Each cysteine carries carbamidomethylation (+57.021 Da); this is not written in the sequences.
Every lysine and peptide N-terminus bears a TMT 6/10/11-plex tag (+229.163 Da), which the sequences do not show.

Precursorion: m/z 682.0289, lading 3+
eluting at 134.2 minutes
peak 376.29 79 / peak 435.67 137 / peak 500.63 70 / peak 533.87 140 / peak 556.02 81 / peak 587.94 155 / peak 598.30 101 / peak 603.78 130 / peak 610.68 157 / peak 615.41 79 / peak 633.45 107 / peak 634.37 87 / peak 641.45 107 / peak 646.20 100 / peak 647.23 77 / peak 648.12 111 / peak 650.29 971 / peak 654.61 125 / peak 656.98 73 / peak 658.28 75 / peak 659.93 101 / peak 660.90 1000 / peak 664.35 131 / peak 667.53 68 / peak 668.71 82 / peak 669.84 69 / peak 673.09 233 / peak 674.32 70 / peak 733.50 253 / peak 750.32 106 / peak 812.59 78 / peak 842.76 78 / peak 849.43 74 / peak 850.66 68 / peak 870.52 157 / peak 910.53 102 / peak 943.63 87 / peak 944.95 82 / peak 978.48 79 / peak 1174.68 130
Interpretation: LAYGVHPVEVAEEVM[Oxidation]R - probable
Mods: oxidation on M15; Chemical formula: C88[13C]4H147N22[15N]O27S; Mass error: -0.7 ppm; Cleavages seen: 6 of 15; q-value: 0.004; Source protein: Dehydrogenase/reductase SDR family member 7C (Dhrs7c, Q8CHS7); Residues: 248-263; Species: Mus musculus; Neutral mass: 2043.065 Da; Order not shown by the fragments: L1-V5, P7-V8, A11-E13, V14-R16
Peak labels: 750.32 y6; 849.43 y7; 978.48 y8; 1174.68 y10; 587.94 y10++; 733.50 b5; 870.52 b6; 435.67 b6++; 533.87 b8++; 598.30 b9++; 648.12 b10++; 812.59 b13++

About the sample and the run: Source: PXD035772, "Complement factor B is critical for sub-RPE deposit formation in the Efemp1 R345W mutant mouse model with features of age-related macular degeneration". The sample was sourced from Mus musculus. Peptides were produced with trypsin as the protease. Fragmentation by CID; spectra measured on Orbitrap Fusion Lumos. The fragment scans are low resolution (about ±0.5 m/z).